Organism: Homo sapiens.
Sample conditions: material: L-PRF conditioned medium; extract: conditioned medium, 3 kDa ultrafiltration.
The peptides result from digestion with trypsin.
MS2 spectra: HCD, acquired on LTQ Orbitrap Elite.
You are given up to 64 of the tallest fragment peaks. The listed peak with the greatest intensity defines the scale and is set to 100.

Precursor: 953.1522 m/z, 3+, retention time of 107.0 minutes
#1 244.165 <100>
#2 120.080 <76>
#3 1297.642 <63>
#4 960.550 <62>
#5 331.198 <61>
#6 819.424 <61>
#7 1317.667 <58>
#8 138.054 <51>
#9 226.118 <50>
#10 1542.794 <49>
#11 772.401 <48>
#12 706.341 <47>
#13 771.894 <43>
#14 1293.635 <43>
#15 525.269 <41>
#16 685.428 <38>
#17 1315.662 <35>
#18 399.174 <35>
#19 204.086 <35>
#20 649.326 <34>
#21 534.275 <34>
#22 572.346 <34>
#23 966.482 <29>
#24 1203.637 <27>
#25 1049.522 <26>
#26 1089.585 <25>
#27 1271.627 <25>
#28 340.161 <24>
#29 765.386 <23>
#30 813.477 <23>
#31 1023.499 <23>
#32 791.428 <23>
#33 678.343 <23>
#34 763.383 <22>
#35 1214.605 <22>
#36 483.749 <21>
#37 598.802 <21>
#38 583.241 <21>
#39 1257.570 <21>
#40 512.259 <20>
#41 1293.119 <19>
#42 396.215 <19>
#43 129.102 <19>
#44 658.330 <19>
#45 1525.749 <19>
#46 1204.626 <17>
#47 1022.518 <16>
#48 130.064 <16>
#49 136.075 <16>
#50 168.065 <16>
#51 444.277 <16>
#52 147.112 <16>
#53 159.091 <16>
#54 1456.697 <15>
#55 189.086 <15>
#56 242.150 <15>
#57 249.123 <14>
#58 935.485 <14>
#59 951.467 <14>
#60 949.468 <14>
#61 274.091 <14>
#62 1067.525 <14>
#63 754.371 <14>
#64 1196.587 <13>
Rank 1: FNHLGHIFTFTPQNNEFQLQLSPK
Posterior probability: 99%
PTMs: none; Calculated monoisotopic mass: 2856.4347 Da; Taxon: Homo sapiens; Stretches of unproven order: F1-H3, G5-H6, P12-Q13
Fragment matches:
- 120.080: Imm-F
- 129.102: y1-H2O+
- 147.112: y1+
- 226.118: int PQ
- 242.150: int QL
- 244.165: y2+
- 249.123: int FT
- 331.198: y3+
- 340.161: int PQN
- 399.174: b3+
- 444.277: y4+
- 483.749: b8++
- 512.259: b4+
- 525.269: b9-H2O++
- 534.275: b9++
- 572.346: y5+
- 583.241: int PQNNE
- 598.802: b10-H2O++
- 649.326: b11-H2O++
- 658.330: b11++
- 678.343: a6+
- 685.428: y6+
- 706.341: b6+
- 763.383: y13-NH3++
- 771.894: y13++
- 772.401: y13++ isotope
- 791.428: a7+
- 813.477: y7+
- 819.424: b7+
- 949.468: b16++
- 960.550: y8+
- 966.482: b8+
- 1049.522: b9-H2O+
- 1067.525: b9+
- 1089.585: y9+
- 1196.587: b10-H2O+
- 1203.637: y10+
- 1214.605: b10+
- 1297.642: b11-H2O+
- 1315.662: b11+
- 1317.667: y11+
- 1525.749: y13-NH3+
- 1542.794: y13+